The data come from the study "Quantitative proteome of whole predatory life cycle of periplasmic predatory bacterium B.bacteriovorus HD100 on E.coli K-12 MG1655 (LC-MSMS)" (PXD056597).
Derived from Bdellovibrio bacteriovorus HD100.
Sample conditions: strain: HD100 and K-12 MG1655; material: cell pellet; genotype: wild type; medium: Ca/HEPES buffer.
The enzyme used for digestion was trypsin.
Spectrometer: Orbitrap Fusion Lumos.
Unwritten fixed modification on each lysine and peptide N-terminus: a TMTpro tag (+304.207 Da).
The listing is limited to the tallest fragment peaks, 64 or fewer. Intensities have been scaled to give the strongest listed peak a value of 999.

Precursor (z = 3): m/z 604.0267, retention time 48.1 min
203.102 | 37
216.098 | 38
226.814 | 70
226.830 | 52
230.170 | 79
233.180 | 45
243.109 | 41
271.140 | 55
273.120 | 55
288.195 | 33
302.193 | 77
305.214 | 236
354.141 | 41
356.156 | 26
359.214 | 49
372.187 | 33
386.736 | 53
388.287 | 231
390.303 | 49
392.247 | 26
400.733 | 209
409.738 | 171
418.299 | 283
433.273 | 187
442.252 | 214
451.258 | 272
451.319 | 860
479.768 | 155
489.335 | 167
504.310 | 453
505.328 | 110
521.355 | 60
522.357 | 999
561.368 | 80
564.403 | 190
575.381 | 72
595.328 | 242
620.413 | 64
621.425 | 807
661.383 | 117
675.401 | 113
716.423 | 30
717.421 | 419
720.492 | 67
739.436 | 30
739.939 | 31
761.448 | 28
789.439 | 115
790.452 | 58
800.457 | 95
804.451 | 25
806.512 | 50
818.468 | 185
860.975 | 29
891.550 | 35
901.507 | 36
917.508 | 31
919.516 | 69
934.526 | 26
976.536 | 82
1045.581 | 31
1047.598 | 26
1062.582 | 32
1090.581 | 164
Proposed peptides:
1. QAVNTTGNVVAK (prob. 99%)
Modifications: only the fixed ones | Formula: C66[13C]14H138N18[15N]4O24 | Calculated monoisotopic mass: 1809.0605 Da | Matched intensity: 58% | Protein's organism: Bdellovibrio bacteriovorus | Neutral mass: 1809.058 Da | Stretches of unproven order: V3-N4
Peak assignments: int(TT) 203.102 | int(NT) 216.098 | int(GNV) 271.140 | int(TGN) 273.120 | whole tag 305.214 | int(TGNV) 372.187 | b1+ 433.273 | y1+ 451.319 | b2+ 504.310 | y2-NH3+ 505.328 | y2+ 522.357 | a3+ 575.381 | y3+ 621.425 | b4+ 717.421 | y4+ 720.492 | b5-H2O+ 800.457 | b5+ 818.468 | y6+ 891.550 | b6-H2O+ 901.507 | b6+ 919.516 | b7+ 976.536 | a8+ 1062.582 | b8+ 1090.581